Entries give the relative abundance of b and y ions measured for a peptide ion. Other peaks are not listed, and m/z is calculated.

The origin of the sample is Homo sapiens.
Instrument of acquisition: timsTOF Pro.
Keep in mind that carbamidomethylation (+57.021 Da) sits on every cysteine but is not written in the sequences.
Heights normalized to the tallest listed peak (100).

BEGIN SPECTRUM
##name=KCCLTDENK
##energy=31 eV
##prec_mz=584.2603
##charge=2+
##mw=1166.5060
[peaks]
[879.388, 100] (y7)
[562.248, 98] (b4)
[505.225, 77] (y4)
[449.164, 75] (b3)
[719.357, 58] (y6)
[663.295, 58] (b5)
[778.322, 50] (b6)
[907.365, 47] (b7)
[1021.408, 46] (b8)
[1039.418, 39] (y8)
END SPECTRUM

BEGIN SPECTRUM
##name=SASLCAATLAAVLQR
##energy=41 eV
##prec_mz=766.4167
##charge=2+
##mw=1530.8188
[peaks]
[657.404, 100] (y6)
[942.573, 92] (y9)
[871.536, 78] (y8)
[770.488, 75] (y7)
[1013.610, 63] (y10)
[1173.641, 47] (y11)
[586.367, 45] (y5)
[515.330, 34] (y4)
[303.178, 23] (y2)
[359.193, 19] (b4)
[519.223, 18] (b5)
[661.297, 17] (b7)
[762.345, 17] (b8)
[246.108, 17] (b3)
[1286.725, 15] (y12)
[416.262, 15] (y3)
[875.429, 12] (b9)
[946.466, 11] (b10)
[1017.503, 10] (b11)
[590.260, 5] (b6)
[1373.757, 5] (y13)
END SPECTRUM

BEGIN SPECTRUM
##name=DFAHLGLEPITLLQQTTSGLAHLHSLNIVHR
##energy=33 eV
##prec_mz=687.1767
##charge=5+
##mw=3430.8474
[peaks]
[733.921, 100] (y13^2)
[777.437, 80] (y14^2)
[584.283, 51] (b5)
[597.811, 51] (b11^2)
[838.489, 48] (y7)
[754.388, 43] (b7)
[1170.151, 43] (y21^2)
[878.484, 41] (y16^2)
[827.960, 39] (y15^2)
[648.868, 38] (y11^2)
[751.457, 35] (y6)
[641.304, 33] (b6)
[883.431, 32] (b8)
[1088.632, 31] (y9)
[1006.543, 31] (y18^2)
[942.514, 28] (y17^2)
[1093.568, 20] (b10)
[980.484, 14] (b9)
END SPECTRUM

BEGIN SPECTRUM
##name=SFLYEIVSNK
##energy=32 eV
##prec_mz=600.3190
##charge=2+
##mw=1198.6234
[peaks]
[348.188, 100] (y3)
[852.450, 97] (b7)
[689.383, 56] (y6)
[852.446, 44] (y7)
[261.156, 43] (y2)
[348.192, 37] (b3)
[511.255, 31] (b4)
[560.340, 25] (y5)
[753.382, 24] (b6)
[640.298, 21] (b5)
[447.256, 21] (y4)
[235.108, 20] (b2)
[965.530, 19] (y8)
END SPECTRUM

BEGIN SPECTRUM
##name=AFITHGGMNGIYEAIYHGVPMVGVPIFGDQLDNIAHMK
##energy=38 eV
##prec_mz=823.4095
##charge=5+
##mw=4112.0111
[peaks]
[799.903, 100] (y14^2)
[751.377, 58] (y13^2)
[694.835, 52] (y12^2)
[828.403, 39] (y7)
[986.451, 38] (b10)
[1016.491, 37] (b19^2)
[1119.574, 34] (y21^2)
[1184.573, 32] (y10)
[966.957, 25] (b18^2)
[486.249, 21] (y4)
[815.387, 19] (b8)
[1598.800, 5] (y14)
END SPECTRUM

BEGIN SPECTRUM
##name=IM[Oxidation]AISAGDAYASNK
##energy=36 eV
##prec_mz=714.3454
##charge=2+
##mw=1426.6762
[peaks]
[983.443, 100] (y10)
[1167.535, 80] (b12)
[846.403, 70] (b9)
[582.288, 54] (y5)
[332.164, 54] (b3)
[825.374, 51] (y8)
[1281.578, 46] (b13)
[1096.527, 42] (y11)
[445.248, 39] (b4)
[348.188, 34] (y3)
[1167.564, 25] (y12)
[419.225, 15] (y4)
END SPECTRUM

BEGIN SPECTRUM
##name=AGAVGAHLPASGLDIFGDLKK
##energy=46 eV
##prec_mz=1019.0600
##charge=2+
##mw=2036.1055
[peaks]
[564.289, 100] (b7)
[1217.627, 97] (b14)
[427.230, 82] (b6)
[677.373, 71] (b8)
[275.208, 64] (y2)
[932.495, 60] (b11)
[560.340, 55] (y5)
[707.409, 51] (y6)
[820.493, 47] (y7)
[935.520, 42] (y8)
[388.292, 30] (y3)
[1360.747, 29] (y13)
[1473.831, 21] (y14)
[1192.657, 16] (y11)
END SPECTRUM

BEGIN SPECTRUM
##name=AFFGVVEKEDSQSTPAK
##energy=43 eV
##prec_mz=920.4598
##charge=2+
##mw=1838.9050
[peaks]
[1090.537, 100] (y10)
[522.271, 95] (b5)
[315.203, 83] (y3)
[621.340, 66] (b6)
[878.477, 66] (b8)
[718.373, 59] (y7)
[1122.547, 44] (b10)
[1219.580, 8] (y11)
END SPECTRUM

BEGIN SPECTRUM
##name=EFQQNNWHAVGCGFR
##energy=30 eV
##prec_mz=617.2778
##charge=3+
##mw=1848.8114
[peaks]
[723.328, 100] (y12^2)
[766.366, 99] (y7)
[787.357, 92] (y13^2)
[903.425, 88] (y8)
[695.329, 82] (y6)
[452.216, 66] (y8^2)
[379.209, 61] (y3)
[545.256, 57] (y9^2)
[542.733, 49] (b8^2)
[1089.505, 43] (y9)
[647.278, 42] (b5)
[602.277, 38] (y10^2)
[596.261, 37] (y5)
[761.321, 34] (b6)
[277.118, 31] (b2)
[659.299, 31] (y11^2)
[1317.591, 19] (y11)
END SPECTRUM

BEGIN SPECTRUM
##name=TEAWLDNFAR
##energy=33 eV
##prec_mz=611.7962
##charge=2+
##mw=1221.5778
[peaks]
[992.495, 100] (y8)
[735.378, 97] (y6)
[622.294, 85] (y5)
[921.458, 71] (y7)
[507.267, 61] (y4)
[231.098, 46] (b2)
[601.298, 43] (b5)
[488.214, 19] (b4)
END SPECTRUM

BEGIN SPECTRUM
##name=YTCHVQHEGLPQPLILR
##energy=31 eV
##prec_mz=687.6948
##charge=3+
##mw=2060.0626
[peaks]
[611.424, 100] (y5)
[836.535, 57] (y7)
[418.771, 47] (y7^2)
[636.875, 47] (y11^2)
[789.335, 46] (b6)
[306.216, 44] (y5^2)
[750.438, 37] (y13^2)
[528.222, 37] (b8^2)
[818.968, 36] (y14^2)
[556.733, 36] (b9^2)
[725.830, 36] (b12^2)
[613.275, 35] (b10^2)
[562.208, 34] (b4)
[739.482, 33] (y6)
[661.276, 32] (b5)
[425.149, 31] (b3)
[926.394, 26] (b7)
[1055.436, 25] (b8)
[774.357, 24] (b13^2)
[949.619, 24] (y8)
[1135.683, 24] (y10)
[1225.542, 23] (b10)
[1006.641, 8] (y9)
[898.983, 4] (y15^2)
[1112.458, 4] (b9)
END SPECTRUM